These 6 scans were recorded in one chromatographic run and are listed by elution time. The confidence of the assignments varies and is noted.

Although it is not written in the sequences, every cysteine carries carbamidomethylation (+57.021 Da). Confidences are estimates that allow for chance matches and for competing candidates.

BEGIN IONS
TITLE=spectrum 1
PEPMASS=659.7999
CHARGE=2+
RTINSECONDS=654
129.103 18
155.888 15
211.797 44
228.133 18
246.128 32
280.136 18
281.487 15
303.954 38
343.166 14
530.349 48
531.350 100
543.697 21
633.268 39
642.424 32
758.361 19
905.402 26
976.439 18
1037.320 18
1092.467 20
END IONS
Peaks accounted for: 758.36 y7 | 905.40 y8 | 976.44 y9 | 228.13 b2 | 343.17 b3 | 129.10 y1-H2O
Candidate sequences:
1) INDAM[+15.9949]NMGHTAK (confidence 0.80)
2) INDAMNM[+15.9949]GHTAK (confidence 0.10)
The site of the modification is ambiguous.

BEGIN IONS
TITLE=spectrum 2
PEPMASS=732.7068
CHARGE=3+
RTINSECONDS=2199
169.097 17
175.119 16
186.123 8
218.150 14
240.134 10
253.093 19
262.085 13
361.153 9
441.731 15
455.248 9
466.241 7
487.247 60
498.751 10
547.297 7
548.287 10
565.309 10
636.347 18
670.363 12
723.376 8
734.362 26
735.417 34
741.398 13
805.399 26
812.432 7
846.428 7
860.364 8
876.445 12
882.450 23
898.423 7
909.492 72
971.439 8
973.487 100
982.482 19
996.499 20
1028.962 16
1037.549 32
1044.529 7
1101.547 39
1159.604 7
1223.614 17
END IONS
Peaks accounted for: 175.12 y1 | 734.36 y7 | 805.40 y8 | 876.45 y9 | 973.49 y10 | 487.25 y10 2+ | 1044.53 y11 | 1101.55 y12 | 466.24 b5 | 565.31 b6 | 636.35 b7 | 735.42 b8 | 882.45 b9 | 441.73 b9 2+ | 996.50 b10 | 498.75 b10 2+ | 548.29 b11 2+ | 1223.61 b13 | 670.36 y7-CH4SO | 741.40 y8-CH4SO | 909.49 y10-CH4SO | 455.25 y10-CH4SO 2+ | 1037.55 y12-CH4SO | 547.30 b6-H2O | 169.10 int(AP) | 240.13 int(APA) | 262.09 int(M[+15.9949]N) | 361.15 int(VM[+15.9949]N)
Candidate sequences:
1) GGLHTVAVM[+15.9949]NVGAPAAGM[+15.9949]NAAVR (confidence 0.99)
Modified residues: oxidation on M9 and oxidation on M18
Precursor mass error: +2.1 ppm
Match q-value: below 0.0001
Order not fixed by the main ion series: G1-T5, G17-V22

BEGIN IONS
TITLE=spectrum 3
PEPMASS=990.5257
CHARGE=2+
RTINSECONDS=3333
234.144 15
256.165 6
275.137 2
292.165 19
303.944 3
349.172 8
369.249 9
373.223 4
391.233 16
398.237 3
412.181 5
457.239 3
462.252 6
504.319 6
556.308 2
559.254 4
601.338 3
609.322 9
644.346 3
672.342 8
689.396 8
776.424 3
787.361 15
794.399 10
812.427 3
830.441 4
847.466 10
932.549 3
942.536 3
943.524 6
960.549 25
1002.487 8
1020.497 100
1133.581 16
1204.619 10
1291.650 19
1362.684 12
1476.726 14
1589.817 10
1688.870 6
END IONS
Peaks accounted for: 234.14 y2 | 349.17 y3 | 462.25 y4 | 609.32 y5 | 794.40 y7 | 1020.50 y9 | 1133.58 y10 | 1204.62 y11 | 1291.65 y12 | 1362.68 y13 | 1476.73 y14 | 1589.82 y15 | 1688.87 y16 | 292.17 b2 | 391.23 b3 | 504.32 b4 | 689.40 b6 | 776.42 b7 | 847.47 b8 | 960.55 b9 | 1002.49 y9-H2O | 275.14 b2-NH3 | 373.22 b3-H2O | 601.34 b5-NH3 | 830.44 b8-NH3 | 942.54 b9-H2O | 943.52 b9-NH3 | 932.55 a9 | 398.24 int(VLNA) | 412.18 int(PEGQ) | 559.25 int(PEGQF)
Candidate sequences:
1) YKVLNASAIPEGQFIDSK (confidence 0.99)
Modified residues: none
Precursor mass error: +0.2 ppm
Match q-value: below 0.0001
Order not fixed by the main ion series: Y1-K2, P10-E11, G12-Q13, S17-K18

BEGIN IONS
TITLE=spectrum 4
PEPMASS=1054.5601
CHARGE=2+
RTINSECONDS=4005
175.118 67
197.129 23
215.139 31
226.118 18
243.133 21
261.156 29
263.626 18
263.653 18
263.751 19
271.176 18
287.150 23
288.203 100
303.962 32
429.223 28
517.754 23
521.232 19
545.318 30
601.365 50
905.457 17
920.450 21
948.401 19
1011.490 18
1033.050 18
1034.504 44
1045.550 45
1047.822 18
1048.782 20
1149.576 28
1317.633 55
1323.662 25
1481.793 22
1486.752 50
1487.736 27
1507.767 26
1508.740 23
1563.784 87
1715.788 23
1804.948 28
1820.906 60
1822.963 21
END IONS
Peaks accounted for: 175.12 y1 | 288.20 y2 | 601.37 y5 | 1563.78 y15 | 1804.95 y18 | 545.32 b5 | 1045.55 b11 | 1507.77 b15 | 1820.91 b18 | 271.18 y2-NH3 | 287.15 b2-NH3 | 429.22 b4-NH3 | 197.13 int(VP) | 215.14 int(LE-CO) | 243.13 int(LE)
Candidate sequences:
1) FRAAVPSGASTGIYEALELR (confidence 0.90)
Modified residues: none
Precursor mass error: -0.3 ppm
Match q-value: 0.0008
Order not fixed by the main ion series: F1-R2, A3-V5, P6-T11, G12-E15, A16-E18

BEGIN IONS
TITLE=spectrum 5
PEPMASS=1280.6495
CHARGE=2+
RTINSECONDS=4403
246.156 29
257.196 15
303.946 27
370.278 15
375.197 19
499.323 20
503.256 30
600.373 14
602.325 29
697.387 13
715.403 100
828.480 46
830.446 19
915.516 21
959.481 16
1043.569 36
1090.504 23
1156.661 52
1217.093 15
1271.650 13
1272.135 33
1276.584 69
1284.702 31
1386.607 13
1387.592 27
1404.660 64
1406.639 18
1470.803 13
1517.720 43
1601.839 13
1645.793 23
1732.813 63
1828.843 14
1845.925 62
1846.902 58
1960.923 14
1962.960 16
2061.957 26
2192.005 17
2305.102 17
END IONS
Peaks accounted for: 246.16 y2 | 375.20 y3 | 503.26 y4 | 602.33 y5 | 830.45 y7 | 959.48 y8 | 1090.50 y9 | 1276.58 y11 | 1404.66 y12 | 1517.72 y13 | 1645.79 y14 | 1732.81 y15 | 1960.92 y17 | 2061.96 y18 | 257.20 b2 | 370.28 b3 | 499.32 b4 | 600.37 b5 | 715.40 b6 | 828.48 b7 | 915.52 b8 | 1043.57 b9 | 1156.66 b10 | 1284.70 b11 | 1470.80 b13 | 1601.84 b14 | 1845.93 b16 | 1386.61 y12-H2O | 1387.59 y12-NH3 | 697.39 b6-H2O | 1828.84 b16-NH3 | 1271.65 parent-H2O 2+ | 1272.14 parent-NH3 2+
Candidate sequences:
1) KKLETDISQIQGEMEDIVQEAR (confidence 0.99)
Modified residues: none
Precursor mass error: -0.2 ppm
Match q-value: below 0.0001
Order not fixed by the main ion series: G12-E13, A21-R22

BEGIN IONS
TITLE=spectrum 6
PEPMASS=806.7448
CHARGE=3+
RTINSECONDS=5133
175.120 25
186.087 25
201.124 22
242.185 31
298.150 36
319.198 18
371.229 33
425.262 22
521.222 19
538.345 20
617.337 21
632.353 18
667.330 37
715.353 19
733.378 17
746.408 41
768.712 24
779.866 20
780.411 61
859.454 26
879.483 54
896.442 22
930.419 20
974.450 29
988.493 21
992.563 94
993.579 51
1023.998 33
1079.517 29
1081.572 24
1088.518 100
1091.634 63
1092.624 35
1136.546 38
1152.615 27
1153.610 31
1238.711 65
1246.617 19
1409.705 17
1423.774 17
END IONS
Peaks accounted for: 175.12 y1 | 425.26 y3 | 538.35 y4 | 1081.57 y8 | 1152.62 y9 | 1409.71 y11 | 896.44 b9 | 988.49 b18-H2O 2+ | 1153.61 y9 13C
Candidate sequences:
1) LGHSELSTALEQAEDWLLHLR (confidence 0.90)
2) IKEVTERAEDEEEINAELTAK selected as M+1 (confidence 0.05)
Another sequence also explains some of the peaks.
Modified residues: none
Precursor mass error: -8.8 ppm
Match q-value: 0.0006
Order not fixed by the main ion series: L1-A9, E11-Q12, E14-L17, H19-L20
Probably co-isolated: GMGGAFVLVLYDEIK/2 at m/z 806.43, with 667.33 y5 | 780.41 y6 | 879.48 y7 | 992.56 y8 | 1091.63 y9 | 1423.77 y13

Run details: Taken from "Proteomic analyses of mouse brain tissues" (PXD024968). Sample species: Mus musculus. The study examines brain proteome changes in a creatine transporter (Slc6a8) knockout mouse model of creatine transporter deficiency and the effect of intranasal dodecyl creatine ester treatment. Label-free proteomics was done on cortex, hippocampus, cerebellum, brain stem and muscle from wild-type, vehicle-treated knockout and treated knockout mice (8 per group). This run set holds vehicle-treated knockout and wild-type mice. Tissue proteins run briefly into an SDS-PAGE gel, single band excised, trypsin digested; label-free shotgun LC-MS/MS on a Q Exactive HF; Mascot search against mouse SwissProt. The digestion used trypsin. Run on Q Exactive HF, fragmented with HCD.